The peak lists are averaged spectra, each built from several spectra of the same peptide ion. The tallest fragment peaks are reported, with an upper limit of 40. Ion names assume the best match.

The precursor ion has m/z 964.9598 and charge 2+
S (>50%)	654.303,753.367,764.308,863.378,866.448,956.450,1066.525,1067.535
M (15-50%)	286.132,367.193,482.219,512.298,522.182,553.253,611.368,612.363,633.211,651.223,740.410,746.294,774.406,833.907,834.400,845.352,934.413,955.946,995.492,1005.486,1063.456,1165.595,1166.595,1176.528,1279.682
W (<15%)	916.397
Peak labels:
367.193  y3 +GYK
482.219  y4 +N[Deamidated]
553.253  y5 +A
654.303  y6 +T
753.367  y7 +V
866.448  y8 +L
995.492  y9 +E
1066.525  y10 +A
1165.595  y11 +V
833.907  y16^2
522.182  b5
651.223  b6 +E
764.308  b7 +L
863.378  b8 +V
934.413  b9 +A
1063.456  b10 +E
1176.528  b11 +L
633.211  b6-H2O
746.294  b7-H2O
845.352  b8-H2O
916.397  b9-H2O
955.946  precursor-H2O^2
956.450  precursor-NH3^2
834.400  y16^2+i
1067.535  y10+i
1166.595  y11+i
Best match: FDGN[Deamidated]SELVAELVTAN[Deamidated]GYK - 99%
Mods: deamidation on N4 and deamidation on N15 | Calculated mass: 1927.9051 Da | Cleavages seen: 12 of 17 | Order not shown by the fragments: F1-D2, G3-S5, G16-K18

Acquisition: The sample under study is from Zea mays. Ion dissociation was performed by CID.